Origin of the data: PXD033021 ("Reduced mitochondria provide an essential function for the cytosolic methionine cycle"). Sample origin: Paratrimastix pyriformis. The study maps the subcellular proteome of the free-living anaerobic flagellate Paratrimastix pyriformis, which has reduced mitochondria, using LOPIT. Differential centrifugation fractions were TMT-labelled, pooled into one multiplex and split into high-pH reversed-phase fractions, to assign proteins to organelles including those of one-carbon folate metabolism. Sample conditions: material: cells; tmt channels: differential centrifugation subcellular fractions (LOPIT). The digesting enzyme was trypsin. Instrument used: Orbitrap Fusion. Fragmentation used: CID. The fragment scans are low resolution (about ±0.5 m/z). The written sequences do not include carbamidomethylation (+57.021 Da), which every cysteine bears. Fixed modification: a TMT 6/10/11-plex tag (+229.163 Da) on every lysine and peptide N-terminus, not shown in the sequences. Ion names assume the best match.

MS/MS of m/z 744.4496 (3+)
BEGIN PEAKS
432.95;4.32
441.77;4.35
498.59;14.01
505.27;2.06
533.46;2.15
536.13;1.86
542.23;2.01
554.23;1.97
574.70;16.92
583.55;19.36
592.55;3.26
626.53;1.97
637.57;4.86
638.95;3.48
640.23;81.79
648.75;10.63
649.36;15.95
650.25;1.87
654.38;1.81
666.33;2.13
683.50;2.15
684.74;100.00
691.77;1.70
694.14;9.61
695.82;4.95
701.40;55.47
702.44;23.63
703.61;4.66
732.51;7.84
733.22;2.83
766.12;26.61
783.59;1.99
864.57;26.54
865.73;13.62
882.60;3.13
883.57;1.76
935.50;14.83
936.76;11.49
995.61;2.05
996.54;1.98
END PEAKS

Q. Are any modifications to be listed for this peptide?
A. Nope.

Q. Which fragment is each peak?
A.
* 505.27 = y2 +KE
* 701.40 = y4 +PV
* 935.50 = y6 +AY
* 882.60 = b6
* 995.61 = b7 +L
* 498.59 = b7^2
* 592.55 = b9^2 +ST
* 649.36 = b10^2 +L
* 684.74 = b11^2 +A
* 766.12 = b12^2 +Y
* 683.50 = y4-H2O
* 583.55 = b9-H2O^2
* 640.23 = b10-H2O^2
* 864.57 = y5 or b6-H2O
* 702.44 = y4 M+1
* 883.57 = b6 M+1

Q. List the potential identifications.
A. {"LTPLEVLSTLAYPVKE": "99%"}

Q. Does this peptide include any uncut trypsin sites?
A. The count is 1, after K15.

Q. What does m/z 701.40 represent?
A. The ion y4 accounts for m/z 701.40: the last 4 residues (PVKE), charge 1+.

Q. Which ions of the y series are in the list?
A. y2, y4 and y6.